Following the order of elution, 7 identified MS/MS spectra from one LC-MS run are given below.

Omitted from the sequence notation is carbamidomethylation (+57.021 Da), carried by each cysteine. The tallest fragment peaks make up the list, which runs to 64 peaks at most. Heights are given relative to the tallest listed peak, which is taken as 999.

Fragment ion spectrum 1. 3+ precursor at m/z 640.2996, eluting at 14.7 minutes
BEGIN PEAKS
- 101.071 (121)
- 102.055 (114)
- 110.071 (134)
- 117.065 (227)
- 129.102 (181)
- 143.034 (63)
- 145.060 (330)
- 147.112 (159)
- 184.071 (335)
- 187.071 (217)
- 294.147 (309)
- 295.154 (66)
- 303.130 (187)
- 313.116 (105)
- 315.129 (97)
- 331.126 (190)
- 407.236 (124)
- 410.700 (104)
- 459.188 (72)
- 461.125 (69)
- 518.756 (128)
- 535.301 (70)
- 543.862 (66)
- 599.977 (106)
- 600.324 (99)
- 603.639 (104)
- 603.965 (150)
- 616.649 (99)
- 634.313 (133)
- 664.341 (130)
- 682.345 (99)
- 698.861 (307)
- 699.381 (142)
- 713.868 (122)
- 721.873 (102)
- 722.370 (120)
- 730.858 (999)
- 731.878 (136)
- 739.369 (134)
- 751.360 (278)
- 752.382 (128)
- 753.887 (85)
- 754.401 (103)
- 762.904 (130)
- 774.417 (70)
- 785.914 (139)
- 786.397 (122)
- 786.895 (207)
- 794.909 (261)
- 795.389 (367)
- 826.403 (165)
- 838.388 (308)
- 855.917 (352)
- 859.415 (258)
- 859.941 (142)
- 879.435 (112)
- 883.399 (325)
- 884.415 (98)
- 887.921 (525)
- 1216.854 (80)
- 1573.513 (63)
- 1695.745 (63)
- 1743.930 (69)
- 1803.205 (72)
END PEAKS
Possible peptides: {"GSGEQPRGGGPTSSEQIM(+15.99)K": "very strong"}
Annotated peaks: y14^2 730.86 | y17^2 887.92 | b3-H2O 184.07 | b2 145.06 | b10 883.40 | y2 294.15 | y7 838.39 | y14-CH4SO^2 698.86 | y6 751.36 | y16^2 859.42 | a2 117.07 | int(GE) 187.07 | b4 331.13 | a4 303.13 | y1-H2O 129.10 | y1 147.11 | y5 664.34 | y9^2 518.76 | y3 407.24 | immonium Q 101.07 | immonium E 102.06 | b4-H2O 313.12 | y7-H2O^2 410.70 | y13^2 682.35 | int(GEQ) 315.13 | b5 459.19 | y4 535.30

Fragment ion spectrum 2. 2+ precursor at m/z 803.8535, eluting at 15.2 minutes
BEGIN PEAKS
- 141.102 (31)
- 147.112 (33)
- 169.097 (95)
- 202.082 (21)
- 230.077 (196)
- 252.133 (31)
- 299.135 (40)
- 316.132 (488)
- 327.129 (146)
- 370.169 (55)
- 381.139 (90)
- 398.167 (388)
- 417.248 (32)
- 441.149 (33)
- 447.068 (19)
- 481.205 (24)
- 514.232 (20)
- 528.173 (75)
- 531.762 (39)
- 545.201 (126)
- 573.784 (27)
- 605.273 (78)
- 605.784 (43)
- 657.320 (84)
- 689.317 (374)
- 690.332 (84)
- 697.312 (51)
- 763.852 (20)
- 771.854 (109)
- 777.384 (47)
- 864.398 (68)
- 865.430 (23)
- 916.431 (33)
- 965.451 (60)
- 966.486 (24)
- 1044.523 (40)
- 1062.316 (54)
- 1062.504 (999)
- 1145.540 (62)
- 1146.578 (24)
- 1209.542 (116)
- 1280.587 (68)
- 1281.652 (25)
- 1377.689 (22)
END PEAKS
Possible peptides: {"DNPAM(+15.99)PTSSGSEGNVK": "very strong"}
Annotated peaks: y11 1062.50 | int(PAM(+15.99)) 316.13 | b4 398.17 | y14^2 689.32 | b2 230.08 | b3 327.13 | b5 545.20 | y12 1209.54 | precursor-CH4SO^2 771.85 | int(PA) 169.10 | b4-NH3 381.14 | y14-CH4SO^2 657.32 | y12^2 605.27 | b5-NH3 528.17 | y9 864.40 | y13 1280.59 | y12-CH4SO 1145.54 | y10 965.45 | a4 370.17 | a3 299.14 | y11^2 531.76 | y1 147.11 | y4 417.25 | int(PA-CO) 141.10 | b5-CH4SO 481.21 | a2 202.08 | int(PAM(+15.99)PT) 514.23

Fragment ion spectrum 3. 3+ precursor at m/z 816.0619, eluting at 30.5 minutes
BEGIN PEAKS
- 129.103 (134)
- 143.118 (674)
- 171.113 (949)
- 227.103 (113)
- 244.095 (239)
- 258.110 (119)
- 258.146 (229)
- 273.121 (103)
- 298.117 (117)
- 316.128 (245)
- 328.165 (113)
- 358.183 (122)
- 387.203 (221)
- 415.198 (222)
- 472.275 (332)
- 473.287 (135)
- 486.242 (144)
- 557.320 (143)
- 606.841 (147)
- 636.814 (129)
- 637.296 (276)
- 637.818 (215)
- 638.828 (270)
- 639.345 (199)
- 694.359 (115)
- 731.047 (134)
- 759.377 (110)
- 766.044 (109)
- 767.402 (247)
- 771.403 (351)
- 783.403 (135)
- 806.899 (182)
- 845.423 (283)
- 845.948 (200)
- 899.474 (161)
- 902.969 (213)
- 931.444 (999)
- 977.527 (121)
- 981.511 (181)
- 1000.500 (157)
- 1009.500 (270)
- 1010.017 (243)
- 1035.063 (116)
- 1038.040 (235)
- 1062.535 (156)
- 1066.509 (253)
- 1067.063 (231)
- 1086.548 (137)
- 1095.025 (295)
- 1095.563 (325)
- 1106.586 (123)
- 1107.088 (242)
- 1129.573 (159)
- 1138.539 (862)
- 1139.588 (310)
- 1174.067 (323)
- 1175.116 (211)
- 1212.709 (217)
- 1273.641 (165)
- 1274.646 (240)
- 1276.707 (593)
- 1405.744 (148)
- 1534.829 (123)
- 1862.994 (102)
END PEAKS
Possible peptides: {"VASGGGGVGDGVQEPTTGNWRGM(+15.99)LK": "strong"}
Annotated peaks: y17^2 931.44 | b2 171.11 | y23^2 1138.54 | a2 143.12 | y24^2 1174.07 | y22^2 1095.03 | y15^2 845.42 | y11^2 638.83 | y19^2 1009.50 | y21^2 1066.51 | b3 258.15 | y19-H2O^2 1000.50 | y1-H2O 129.10 | int(TGN) 273.12

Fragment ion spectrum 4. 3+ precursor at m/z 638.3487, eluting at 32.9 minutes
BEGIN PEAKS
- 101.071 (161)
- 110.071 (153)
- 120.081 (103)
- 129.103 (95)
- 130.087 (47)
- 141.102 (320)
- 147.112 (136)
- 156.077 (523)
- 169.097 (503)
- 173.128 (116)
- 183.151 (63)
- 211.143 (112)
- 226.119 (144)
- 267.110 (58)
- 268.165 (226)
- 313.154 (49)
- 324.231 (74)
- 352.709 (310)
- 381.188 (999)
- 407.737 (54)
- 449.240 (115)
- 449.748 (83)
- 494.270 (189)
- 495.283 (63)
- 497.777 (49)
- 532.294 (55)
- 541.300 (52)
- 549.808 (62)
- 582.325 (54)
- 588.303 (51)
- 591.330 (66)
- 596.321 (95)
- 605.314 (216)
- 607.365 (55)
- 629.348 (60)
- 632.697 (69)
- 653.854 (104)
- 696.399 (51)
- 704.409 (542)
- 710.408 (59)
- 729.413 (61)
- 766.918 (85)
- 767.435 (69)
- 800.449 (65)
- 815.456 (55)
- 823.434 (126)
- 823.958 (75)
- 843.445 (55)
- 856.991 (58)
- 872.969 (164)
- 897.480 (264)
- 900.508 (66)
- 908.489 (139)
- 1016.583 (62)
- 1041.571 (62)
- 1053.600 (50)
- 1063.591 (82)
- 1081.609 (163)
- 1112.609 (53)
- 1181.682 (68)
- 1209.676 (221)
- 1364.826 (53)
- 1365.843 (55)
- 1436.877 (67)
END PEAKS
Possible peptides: {"PAVLTRSGDPSQPLLPQH": "very strong"}
Annotated peaks: y3 381.19 | y6 704.41 | y1 156.08 | b2 169.10 | a2 141.10 | y6^2 352.71 | b9 897.48 | b3 268.17 | b12^2 605.31 | y4 494.27 | y16^2 872.97 | immonium Q 101.07 | immonium H 110.07 | int(QP) 226.12 | y17^2 908.49 | y15^2 823.43 | b9^2 449.24 | int(PL) 211.14 | b15^2 766.92 | int(PLL) 324.23 | int(PL-CO) 183.15 | y2-NH3 267.11 | b16^2 815.46

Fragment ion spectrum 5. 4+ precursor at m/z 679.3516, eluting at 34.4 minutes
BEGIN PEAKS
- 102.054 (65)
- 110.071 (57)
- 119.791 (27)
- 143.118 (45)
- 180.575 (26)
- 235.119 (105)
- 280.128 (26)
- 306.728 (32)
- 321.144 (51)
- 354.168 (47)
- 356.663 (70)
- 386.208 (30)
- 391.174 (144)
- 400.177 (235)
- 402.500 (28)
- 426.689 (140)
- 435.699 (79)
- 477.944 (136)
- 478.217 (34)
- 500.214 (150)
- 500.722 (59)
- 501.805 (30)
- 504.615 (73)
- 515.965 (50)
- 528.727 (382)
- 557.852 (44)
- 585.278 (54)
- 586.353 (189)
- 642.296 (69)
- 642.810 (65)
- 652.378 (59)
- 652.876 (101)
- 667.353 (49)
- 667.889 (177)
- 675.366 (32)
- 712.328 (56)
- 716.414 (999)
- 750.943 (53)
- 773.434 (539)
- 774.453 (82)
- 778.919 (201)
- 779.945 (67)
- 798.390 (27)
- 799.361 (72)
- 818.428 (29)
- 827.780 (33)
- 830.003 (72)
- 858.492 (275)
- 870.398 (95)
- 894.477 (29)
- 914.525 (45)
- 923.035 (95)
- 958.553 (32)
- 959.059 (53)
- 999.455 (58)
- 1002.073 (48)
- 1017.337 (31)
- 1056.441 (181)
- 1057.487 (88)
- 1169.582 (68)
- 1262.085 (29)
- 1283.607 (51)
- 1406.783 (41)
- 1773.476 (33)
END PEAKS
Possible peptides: {"HPHGPDASAEGLNPYGLVAPRFQRK": "very strong"}
Annotated peaks: y12^2 716.41 | y13^2 773.43 | b11^2 528.73 | y15^2 858.49 | b8^2 400.18 | y10^2 586.35 | b11 1056.44 | y11^2 667.89 | b10^2 500.21 | b8-H2O^2 391.17 | b9-H2O^2 426.69 | y12^3 477.94 | b2 235.12 | b9 870.40 | b9^2 435.70 | b8 799.36 | b7^2 356.66 | b13^2 642.30 | immonium E 102.05 | immonium H 110.07 | b7 712.33 | b12^2 585.28 | b6^2 321.14 | y13^3 515.97 | b3-H2O 354.17 | y9^2 557.85

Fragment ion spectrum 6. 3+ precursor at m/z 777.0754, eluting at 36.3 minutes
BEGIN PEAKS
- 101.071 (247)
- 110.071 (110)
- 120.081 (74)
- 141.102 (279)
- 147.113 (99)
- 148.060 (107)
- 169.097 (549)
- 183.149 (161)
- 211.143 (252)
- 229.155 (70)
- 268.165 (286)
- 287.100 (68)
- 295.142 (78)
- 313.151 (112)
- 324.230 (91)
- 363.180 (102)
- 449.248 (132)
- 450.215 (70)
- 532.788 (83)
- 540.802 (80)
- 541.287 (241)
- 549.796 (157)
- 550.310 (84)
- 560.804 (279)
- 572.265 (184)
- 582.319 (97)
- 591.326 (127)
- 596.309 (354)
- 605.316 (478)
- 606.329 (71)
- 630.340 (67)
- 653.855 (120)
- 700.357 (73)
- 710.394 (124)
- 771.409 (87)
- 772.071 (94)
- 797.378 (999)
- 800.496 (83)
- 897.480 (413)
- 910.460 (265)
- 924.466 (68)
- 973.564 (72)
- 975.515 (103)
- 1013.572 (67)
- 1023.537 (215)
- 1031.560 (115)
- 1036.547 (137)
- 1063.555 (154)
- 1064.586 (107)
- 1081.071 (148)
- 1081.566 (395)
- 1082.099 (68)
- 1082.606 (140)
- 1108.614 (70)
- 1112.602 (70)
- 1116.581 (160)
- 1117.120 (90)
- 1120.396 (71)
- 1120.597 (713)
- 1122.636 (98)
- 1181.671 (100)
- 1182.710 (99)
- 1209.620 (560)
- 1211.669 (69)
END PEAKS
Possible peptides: {"PAVLTRSGDPSQPLLPQHSSLE": "very strong"}
Annotated peaks: y7 797.38 | y10 1120.60 | b12 1209.62 | b2 169.10 | b12^2 605.32 | b9 897.48 | b11 1081.57 | b12-H2O^2 596.31 | b3 268.17 | a2 141.10 | y10^2 560.80 | y8 910.46 | int(PL) 211.14 | immonium Q 101.07 | b11^2 541.29 | y9 1023.54 | y5 572.27 | int(PL-CO) 183.15 | y21^2 1116.58 | b11-H2O 1063.56 | y20^2 1081.07 | b9^2 449.25 | b14^2 710.39 | int(PSQ) 313.15 | immonium H 110.07 | y1 148.06 | int(PQH) 363.18 | int(PLL) 324.23 | precursor-NH3^3 771.41 | int(PSQ-H2O) 295.14 | y17^2 924.47

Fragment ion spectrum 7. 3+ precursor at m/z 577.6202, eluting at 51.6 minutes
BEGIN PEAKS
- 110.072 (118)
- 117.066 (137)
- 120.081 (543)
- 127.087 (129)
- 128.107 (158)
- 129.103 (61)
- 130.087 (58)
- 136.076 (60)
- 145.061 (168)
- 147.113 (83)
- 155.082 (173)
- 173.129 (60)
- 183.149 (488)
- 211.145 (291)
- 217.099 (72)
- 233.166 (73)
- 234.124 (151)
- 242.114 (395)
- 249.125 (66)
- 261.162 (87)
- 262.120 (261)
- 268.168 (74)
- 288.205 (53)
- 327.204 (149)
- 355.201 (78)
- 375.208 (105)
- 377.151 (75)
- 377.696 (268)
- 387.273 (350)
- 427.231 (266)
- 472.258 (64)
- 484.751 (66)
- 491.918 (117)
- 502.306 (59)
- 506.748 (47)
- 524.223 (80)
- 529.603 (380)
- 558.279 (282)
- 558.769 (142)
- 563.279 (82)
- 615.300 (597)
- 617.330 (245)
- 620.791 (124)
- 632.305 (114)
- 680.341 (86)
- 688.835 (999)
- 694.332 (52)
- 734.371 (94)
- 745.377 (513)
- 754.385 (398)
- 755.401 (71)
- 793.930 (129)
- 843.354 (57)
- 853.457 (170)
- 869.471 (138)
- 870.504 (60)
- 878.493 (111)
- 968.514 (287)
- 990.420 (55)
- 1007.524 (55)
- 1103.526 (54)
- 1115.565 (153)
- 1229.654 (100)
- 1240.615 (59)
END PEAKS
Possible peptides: {"SGPLFNFDVHDDVRL": "very strong"}
Annotated peaks: y11^2 688.84 | y10^2 615.30 | immonium F 120.08 | y12^2 745.38 | int(PL-CO) 183.15 | y6 754.39 | b3 242.11 | y13^3 529.60 | y3 387.27 | int(PL) 211.15 | y9^2 558.28 | y6^2 377.70 | y7^2 427.23 | int(FN) 262.12 | y5 617.33 | int(GP) 155.08 | y7 853.46 | b2 145.06 | int(FN-CO) 234.12 | a4 327.20 | a2 117.07 | int(GP-CO) 127.09 | immonium H 110.07 | int(LF) 261.16 | b4 355.20 | int(GPL) 268.17 | int(LF-CO) 233.17 | int(PLFN) 472.26 | y2 288.21

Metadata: The sample originates from Homo sapiens. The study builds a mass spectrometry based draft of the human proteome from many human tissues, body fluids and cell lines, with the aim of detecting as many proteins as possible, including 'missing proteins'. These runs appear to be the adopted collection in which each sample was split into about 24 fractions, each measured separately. Frag. method: HCD.